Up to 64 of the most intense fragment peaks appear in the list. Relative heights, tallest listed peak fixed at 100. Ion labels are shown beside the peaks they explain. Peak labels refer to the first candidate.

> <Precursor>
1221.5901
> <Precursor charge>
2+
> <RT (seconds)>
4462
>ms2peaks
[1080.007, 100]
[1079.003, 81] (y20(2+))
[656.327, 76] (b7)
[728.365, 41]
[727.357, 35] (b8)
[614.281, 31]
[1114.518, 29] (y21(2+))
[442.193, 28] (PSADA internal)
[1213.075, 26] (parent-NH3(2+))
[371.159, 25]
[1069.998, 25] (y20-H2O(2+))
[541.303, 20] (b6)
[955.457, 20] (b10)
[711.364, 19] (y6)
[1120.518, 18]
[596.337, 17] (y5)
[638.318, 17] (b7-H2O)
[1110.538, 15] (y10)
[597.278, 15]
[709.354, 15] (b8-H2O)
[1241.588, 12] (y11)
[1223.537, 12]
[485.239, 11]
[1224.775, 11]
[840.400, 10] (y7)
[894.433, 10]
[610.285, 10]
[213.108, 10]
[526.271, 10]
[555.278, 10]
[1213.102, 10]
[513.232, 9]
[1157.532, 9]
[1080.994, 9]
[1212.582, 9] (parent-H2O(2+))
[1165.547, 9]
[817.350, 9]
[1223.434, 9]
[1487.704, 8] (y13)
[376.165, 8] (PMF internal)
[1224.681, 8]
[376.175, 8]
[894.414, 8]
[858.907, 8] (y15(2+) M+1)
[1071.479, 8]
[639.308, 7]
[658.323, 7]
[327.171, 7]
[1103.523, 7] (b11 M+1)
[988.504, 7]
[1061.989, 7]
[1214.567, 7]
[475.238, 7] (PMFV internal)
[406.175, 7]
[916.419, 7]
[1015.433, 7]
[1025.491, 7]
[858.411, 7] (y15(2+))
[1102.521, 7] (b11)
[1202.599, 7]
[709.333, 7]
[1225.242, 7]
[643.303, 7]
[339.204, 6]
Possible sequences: {"ITAPSADAPMFVMGVNEDKYTGK": "99%"}
Mods: none
Chemical formula: C107H168N26O35S2
Theoretical neutral mass: 2441.1607 Da
Precursor error: +2.0 ppm
Share of listed intensity explained: 50%
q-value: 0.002
Neutral mass: 2441.166 Da
Termini: one end was not made by the enzyme
Order not fixed by the main ion series: I1-T2, P4-A6, P9-M10, G14-N16, K19-K23

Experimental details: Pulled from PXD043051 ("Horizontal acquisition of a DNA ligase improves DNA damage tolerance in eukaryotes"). Sample species: Adineta vaga. Protease used: trypsin. Spectra were acquired on timsTOF Pro.